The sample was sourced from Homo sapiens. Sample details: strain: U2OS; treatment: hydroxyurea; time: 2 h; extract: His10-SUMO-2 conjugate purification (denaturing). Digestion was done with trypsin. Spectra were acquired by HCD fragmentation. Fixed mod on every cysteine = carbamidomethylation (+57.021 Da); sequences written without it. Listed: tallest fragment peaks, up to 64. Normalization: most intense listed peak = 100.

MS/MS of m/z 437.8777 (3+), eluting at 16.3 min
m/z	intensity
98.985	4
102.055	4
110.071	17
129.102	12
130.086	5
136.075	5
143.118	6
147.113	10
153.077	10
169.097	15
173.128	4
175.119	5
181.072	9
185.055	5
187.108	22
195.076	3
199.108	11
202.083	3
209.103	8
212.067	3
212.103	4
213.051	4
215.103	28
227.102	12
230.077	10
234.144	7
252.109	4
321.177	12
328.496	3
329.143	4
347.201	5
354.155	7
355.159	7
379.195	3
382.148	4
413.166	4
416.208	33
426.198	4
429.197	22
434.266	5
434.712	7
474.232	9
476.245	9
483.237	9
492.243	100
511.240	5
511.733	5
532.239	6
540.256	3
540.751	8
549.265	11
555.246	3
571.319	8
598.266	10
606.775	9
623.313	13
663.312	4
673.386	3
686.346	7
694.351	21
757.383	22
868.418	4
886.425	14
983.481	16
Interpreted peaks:
mz,ion
147.113,y1
234.144,y2
321.177,y3
571.319,y5
686.346,y6
757.383,y7
379.195,y7++
886.425,y8
983.481,y9
492.243,y9++
328.496,y9+++
549.265,y10++
606.775,y11++
215.103,b2
329.143,b3
426.198,b4
129.102,y1-H2O
130.086,y1-NH3
868.418,y8-H2O
434.712,y8-H2O++
483.237,y9-H2O++
540.256,y10-H2O++
540.751,y10-NH3++
598.266,y11-NH3++
187.108,a2
199.108,internal PE-CO
202.083,internal DN-CO
212.103,internal NP
227.102,internal PE
230.077,internal DN
413.166,internal PEAD
663.312,internal PEADHL
102.055,imm(E)
110.071,imm(H)
Suggested sequence: VDNPEADHLSSK 99%
Cleavages seen: 10 of 11
Protein match: MAX gene-associated protein (MGA, Q8IWI9)
Position in protein: 433-444
Species: Homo sapiens
Precursor neutral mass: 1310.611 Da
Order not shown by the fragments: H8-L9